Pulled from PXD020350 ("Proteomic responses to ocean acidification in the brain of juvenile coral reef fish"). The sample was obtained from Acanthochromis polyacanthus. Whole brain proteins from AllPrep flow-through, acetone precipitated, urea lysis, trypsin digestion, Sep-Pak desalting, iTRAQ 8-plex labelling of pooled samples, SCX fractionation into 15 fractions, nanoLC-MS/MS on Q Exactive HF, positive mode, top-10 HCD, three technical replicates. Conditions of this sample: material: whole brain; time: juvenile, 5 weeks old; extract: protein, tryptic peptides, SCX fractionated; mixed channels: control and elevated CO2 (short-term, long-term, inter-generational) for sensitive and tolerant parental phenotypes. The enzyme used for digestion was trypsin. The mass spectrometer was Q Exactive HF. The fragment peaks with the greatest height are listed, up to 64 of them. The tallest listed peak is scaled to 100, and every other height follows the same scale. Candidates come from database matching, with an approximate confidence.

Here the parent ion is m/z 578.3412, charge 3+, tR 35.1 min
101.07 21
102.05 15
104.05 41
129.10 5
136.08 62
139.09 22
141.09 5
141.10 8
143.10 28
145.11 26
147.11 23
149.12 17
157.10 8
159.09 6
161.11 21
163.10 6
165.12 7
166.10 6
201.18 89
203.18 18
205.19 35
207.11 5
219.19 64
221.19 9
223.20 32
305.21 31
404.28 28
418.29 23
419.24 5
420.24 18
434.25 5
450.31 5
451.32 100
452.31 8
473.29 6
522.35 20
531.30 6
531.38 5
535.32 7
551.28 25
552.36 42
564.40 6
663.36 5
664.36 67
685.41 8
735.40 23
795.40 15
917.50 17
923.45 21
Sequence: [+304.2054]-VMEALSLYAK[+304.2054] [99%]
Modifications: an iTRAQ 8-plex tag on the N-terminus and an iTRAQ 8-plex tag on K10; Molecular formula: C65[13C]14H133N17[15N]2O21S; Theoretical neutral mass: 1732.0055 Da; Matched intensity: 39%
Explained peaks:
  102.05 imm. E
  104.05 imm. M
  136.08 imm. Y
  305.21 cleaved tag
  404.28 b1
  451.32 y1
  522.35 y2
  535.32 b2
  664.36 b3
  685.41 y3
  735.40 b4
  917.50 b6-H2O